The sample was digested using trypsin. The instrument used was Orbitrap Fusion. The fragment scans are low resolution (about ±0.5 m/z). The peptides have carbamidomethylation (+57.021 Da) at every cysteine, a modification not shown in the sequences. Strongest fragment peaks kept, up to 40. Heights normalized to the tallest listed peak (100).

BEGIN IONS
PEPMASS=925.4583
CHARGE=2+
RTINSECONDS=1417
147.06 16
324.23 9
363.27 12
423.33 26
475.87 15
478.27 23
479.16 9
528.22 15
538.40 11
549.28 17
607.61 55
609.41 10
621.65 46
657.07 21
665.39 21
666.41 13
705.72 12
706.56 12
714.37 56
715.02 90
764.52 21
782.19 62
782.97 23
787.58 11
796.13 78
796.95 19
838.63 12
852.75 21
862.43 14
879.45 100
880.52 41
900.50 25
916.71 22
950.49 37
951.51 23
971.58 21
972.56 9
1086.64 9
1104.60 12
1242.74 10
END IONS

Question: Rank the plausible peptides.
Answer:
- RHYAHVDAPGHADYIK | 0.99

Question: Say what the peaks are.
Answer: 147.06 is y1, 423.33 is y3, 475.87 is b8(2+), 528.22 is b4, 538.40 is y4, 609.41 is y5, 621.65 is b11(2+), 657.07 is b12(2+), 665.39 is b5, 714.37 is b13(2+), 764.52 is b6, 796.13 is b14(2+), 838.63 is y15-18(2+), 862.43 is b7-17, 879.45 is b7, 880.52 is b7 M+1, 900.50 is y8, 916.71 is parent-18(2+), 950.49 is b8, 951.51 is b8 M+1, 971.58 is y9, 972.56 is y9 M+1, 1086.64 is y10, 1104.60 is b10

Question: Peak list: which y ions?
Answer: y1, y3, y4, y5, y8, y9 and y10.